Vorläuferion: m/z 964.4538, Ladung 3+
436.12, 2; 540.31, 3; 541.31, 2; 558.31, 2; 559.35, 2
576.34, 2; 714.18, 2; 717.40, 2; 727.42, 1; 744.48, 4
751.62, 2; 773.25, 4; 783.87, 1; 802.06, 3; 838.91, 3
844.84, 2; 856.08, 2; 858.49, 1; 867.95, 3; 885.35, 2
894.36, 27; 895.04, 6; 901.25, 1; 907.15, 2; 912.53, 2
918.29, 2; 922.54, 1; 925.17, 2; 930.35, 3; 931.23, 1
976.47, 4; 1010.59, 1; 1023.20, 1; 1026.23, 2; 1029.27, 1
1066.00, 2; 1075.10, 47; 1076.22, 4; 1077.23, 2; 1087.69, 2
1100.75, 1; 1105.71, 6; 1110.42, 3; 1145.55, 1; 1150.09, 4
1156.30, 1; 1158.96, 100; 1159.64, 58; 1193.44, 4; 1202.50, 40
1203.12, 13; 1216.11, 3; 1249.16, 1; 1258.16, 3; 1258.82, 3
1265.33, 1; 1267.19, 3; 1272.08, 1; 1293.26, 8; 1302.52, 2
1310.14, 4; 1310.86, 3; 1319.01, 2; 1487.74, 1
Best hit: SSVSQSPAPTYPSDSHYTSLE[Carbamidomethyl]QNVPR - very weak, 25%; else SSVSQSPAPTYPSDSH[Carbamidomethyl]YTSLEQNVPR - very weak, 5%
Precursor neutral mass: 2890.340 Da
What each peak is under the best match: b_6 at 576.34; b_8 at 744.48; y_15^2+ at 894.36; y_17^2+ at 1026.23; b_11-H2O at 1087.69; b_11 at 1105.71; y_19^2+ at 1110.42; y_20^2+ at 1158.96; y_21^2+ or b_12 at 1202.50; b_24^2+ at 1310.86

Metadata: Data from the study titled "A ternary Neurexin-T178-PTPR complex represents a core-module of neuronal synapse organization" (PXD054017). Species listed for the study: Mus musculus and Rattus norvegicus. Conditions of this sample: material: brain membrane fraction; treatment: affinity purification with anti-RTN4R; method: Orbitrap Elite, CID top10. Enzyme used for proteolysis: trypsin. The fragment scans are low resolution (about ±0.5 m/z).